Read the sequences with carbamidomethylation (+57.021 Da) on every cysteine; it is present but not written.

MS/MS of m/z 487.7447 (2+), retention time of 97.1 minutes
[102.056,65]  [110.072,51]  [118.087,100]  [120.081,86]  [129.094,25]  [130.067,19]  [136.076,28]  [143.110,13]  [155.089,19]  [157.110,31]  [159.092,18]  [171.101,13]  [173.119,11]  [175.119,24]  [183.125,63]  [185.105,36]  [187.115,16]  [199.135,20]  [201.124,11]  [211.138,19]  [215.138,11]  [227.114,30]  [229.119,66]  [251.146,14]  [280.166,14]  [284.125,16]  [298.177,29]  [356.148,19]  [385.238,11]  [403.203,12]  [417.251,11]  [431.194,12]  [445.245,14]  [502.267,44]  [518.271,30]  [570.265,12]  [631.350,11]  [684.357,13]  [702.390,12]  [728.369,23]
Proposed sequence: SPIFGPEEV 98%
PTMs: none
Molecular formula: C45H67N9O15
Calculated monoisotopic mass: 973.4757 Da
Bonds covered: 5 of 8
Measured neutral mass: 973.475 Da
Stretches of unproven order: S1-I3, P6-E7
Fragment ions:
* 118.087 = y1
* 298.177 = b3
* 445.245 = b4
* 502.267 = b5
* 728.369 = b7
* 229.119 = y2-H2O
* 280.166 = b3-H2O
* 417.251 = a4
* 284.125 = internal GPE
* 356.148 = internal PEE
* 431.194 = internal FGPE
* 102.056 = E immonium
* 120.081 = F immonium

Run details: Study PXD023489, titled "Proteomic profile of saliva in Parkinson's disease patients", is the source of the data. Source organism: Homo sapiens. Peptides were produced with trypsin as the protease. Instrument used: Q Exactive.